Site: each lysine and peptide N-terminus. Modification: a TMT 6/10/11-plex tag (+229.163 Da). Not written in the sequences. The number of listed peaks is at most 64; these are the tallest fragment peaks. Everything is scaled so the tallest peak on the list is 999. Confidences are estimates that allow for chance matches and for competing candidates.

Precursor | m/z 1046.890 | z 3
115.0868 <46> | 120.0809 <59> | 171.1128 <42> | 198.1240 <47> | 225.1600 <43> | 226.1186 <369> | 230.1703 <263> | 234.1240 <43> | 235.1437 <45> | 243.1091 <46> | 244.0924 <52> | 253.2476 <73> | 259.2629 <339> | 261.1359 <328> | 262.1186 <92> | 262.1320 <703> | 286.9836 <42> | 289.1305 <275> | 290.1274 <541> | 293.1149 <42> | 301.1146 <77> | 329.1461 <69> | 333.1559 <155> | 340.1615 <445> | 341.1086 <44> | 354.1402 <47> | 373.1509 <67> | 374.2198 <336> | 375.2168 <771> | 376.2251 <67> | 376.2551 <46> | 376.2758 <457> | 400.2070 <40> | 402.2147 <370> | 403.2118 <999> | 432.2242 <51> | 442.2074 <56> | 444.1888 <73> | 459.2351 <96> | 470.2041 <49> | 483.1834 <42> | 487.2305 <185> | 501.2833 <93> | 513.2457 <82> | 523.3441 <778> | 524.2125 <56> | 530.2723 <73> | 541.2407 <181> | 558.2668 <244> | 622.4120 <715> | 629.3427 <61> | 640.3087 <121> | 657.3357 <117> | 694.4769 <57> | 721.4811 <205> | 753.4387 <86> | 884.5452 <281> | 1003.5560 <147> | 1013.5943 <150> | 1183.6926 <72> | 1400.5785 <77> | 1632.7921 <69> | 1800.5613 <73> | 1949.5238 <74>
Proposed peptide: VVPQNFVVAEQAGEEEGLEYVVFK
Probability correct: 90%
Mods: only the fixed ones
Theoretical neutral mass: 3137.6691 Da
Matched intensity: 31%
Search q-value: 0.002
Observed mass: 3137.648 Da
Termini: one end was not made by the enzyme
Residues the ladder does not order: V1-V7, V8-A9, E10-E19
Interpreted peaks: imm. F at 120.0809, cleaved tag at 230.1703, internal AEQ at 329.1461, internal PQN at 340.1615, y1+ at 376.2758, internal PQNF at 487.2305, y2+ at 523.3441, y3+ at 622.4120, y4+ at 721.4811, y5+ at 884.5452, b7+ at 1013.5943, b9+ at 1183.6926

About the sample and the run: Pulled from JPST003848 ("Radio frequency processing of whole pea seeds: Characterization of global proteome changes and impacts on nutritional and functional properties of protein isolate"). Species of origin: Lathyrus oleraceus subsp. oleraceus. Sample details: material: seed protein isolate. Digestion protease: trypsin. Mass spectrometer: Q Exactive.